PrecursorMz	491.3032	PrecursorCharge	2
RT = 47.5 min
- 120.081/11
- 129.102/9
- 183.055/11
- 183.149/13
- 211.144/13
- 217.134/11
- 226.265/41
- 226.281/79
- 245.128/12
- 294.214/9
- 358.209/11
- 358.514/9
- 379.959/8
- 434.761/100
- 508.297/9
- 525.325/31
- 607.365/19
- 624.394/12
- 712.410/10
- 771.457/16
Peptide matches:
- LPFVPRPR [confident, 99%]
Mods: none
Molecular formula: C47H76N14O9
Calculated monoisotopic mass: 980.5920 Da
Precursor error: -0.1 ppm
Explained intensity: 59%
Bonds covered: 4 of 7
Precursor neutral mass: 980.592 Da
Fragment annotation:
* 434.761 = y7(2+)
* 525.325 = y4
* 607.365 = y5-NH3
* 771.457 = y6
* 211.144 = b2
* 183.149 = a2
* 624.394 = y5
* 245.128 = internal PF
* 120.081 = imm F
* 217.134 = internal PF-CO
* 358.209 = b3
* 508.297 = y4-NH3

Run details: Species listed for the study: Synechocystis sp. PCC 6803 and Chlamydomonas reinhardtii. The protein sample was treated with trypsin for digestion. Precursor fragmentation: HCD.